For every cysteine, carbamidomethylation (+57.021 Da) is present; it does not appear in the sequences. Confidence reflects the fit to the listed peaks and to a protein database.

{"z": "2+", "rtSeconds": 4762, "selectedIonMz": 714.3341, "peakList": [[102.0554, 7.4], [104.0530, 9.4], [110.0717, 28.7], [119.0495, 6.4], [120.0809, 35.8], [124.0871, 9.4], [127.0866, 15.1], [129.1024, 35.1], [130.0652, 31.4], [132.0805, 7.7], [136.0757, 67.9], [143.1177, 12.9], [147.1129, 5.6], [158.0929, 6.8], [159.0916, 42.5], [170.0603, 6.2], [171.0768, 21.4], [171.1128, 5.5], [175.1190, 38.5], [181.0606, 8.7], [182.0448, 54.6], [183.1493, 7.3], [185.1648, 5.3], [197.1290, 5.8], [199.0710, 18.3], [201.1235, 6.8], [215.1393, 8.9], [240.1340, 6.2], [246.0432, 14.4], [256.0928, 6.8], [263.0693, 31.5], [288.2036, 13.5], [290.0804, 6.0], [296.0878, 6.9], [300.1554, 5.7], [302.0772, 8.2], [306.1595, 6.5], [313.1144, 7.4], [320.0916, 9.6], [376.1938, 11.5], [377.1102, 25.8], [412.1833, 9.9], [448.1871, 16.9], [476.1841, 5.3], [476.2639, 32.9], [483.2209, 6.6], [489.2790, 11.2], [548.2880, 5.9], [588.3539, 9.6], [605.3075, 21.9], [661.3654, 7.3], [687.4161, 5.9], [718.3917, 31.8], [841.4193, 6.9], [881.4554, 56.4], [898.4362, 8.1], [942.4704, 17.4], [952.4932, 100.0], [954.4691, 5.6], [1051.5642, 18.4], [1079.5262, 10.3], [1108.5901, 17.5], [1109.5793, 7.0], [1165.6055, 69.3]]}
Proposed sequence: DM[Oxidation]GGVAYLEGLMR, 99%
PTMs: oxidation on M2 | Formula: C60H98N16O20S2 | Theoretical neutral mass: 1426.6585 Da | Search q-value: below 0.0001 | Source protein: ALIX V-shaped domain-containing protein (DPMN_056792, A0A9D4HTJ0) | Residues: 89-101 | Species: Dreissena polymorpha | Measured neutral mass: 1426.654 Da | Order taken from the database: D1-M2, G10-L11
Fragment matches: 175.1190 is y1 | 306.1595 is y2 | 476.2639 is y4 | 605.3075 is y5 | 718.3917 is y6 | 881.4554 is y7 | 952.4932 is y8 | 1051.5642 is y9 | 1108.5901 is y10 | 1165.6055 is y11 | 263.0693 is b2 | 320.0916 is b3 | 377.1102 is b4 | 476.1841 is b5 | 158.0929 is y1-17 | 199.0710 is b2-64 | 256.0928 is b3-64 | 302.0772 is b3-18 | 313.1144 is b4-64 | 412.1833 is b5-64 | 483.2209 is b6-64 | 448.1871 is a5 | 143.1177 is int. VA-28 | 171.1128 is int. VA | 300.1554 is int. LEG | 102.0554 is immonium E | 104.0530 is immonium M | 136.0757 is immonium Y

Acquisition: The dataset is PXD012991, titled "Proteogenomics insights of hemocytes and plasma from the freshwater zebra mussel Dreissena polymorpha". Sampled organism(s): Dreissena polymorpha. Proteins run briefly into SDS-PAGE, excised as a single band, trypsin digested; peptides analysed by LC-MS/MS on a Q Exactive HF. The proteins underwent trypsin digestion.